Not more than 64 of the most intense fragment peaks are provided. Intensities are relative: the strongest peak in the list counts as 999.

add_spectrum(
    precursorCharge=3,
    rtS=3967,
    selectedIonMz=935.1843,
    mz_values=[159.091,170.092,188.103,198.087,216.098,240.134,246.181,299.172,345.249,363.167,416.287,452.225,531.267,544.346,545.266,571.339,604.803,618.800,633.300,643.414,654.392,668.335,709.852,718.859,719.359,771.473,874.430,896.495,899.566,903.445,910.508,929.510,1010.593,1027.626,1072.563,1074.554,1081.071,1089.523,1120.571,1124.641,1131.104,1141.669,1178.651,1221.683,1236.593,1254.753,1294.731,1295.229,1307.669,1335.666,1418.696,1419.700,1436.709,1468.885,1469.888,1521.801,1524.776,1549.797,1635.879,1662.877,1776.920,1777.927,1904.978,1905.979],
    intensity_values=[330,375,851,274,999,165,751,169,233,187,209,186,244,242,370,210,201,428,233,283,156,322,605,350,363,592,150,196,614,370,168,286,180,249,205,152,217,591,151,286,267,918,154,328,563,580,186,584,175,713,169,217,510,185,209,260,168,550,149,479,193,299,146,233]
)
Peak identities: 246.181 is y2+, 345.249 is y3+, 416.287 is y4+, 544.346 is y5+, 643.414 is y6+, 771.473 is y7+, 899.566 is y8+, 1027.626 is y9+, 1141.669 is y10+, 571.339 is y10++, 1254.753 is y11+, 1468.885 is y13+, 1294.731 is y22++, 216.098 is b2+, 363.167 is b3+, 633.300 is b6+, 903.445 is b8+, 452.225 is b8++, 1089.523 is b9+, 545.266 is b9++, 1236.593 is b10+, 618.800 is b10++, 1335.666 is b11+, 668.335 is b11++, 1436.709 is b12+, 718.859 is b12++, 1549.797 is b13+, 1662.877 is b14+, 1776.920 is b15+, 1904.978 is b16+, 1081.071 is b18++, 1010.593 is y9-NH3+, 1124.641 is y10-NH3+, 198.087 is b2-H2O+, 1418.696 is b12-H2O+, 709.852 is b12-H2O++, 1072.563 is b18-NH3++, 188.103 is a2+, 1307.669 is a11+, 1521.801 is a13+, 929.510 is prec-NH3+++, 299.172 is int VQA, 159.091 is imm. W, 719.359 is b12++ isotope, 1419.700 is b12-H2O+ isotope, 1469.888 is y13+ isotope, 1777.927 is b15+ isotope, 1905.979 is b16+ isotope
Best hit: (cam)-SAFGNVNRWFVTILNQKQVQAVVK
ID confidence: 60%
Could also be: nothing close

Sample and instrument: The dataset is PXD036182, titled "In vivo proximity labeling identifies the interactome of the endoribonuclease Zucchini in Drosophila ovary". The biological material was derived from Drosophila melanogaster. Recorded for this sample: material: ovary; genotype: transgenic Zucchini-TurboID; treatment: bait: Zucchini-TurboID; extract: streptavidin-enriched biotinylated peptides. Protein digestion was performed with trypsin. Tandem mass spectra were obtained on Orbitrap Eclipse by means of HCD fragmentation.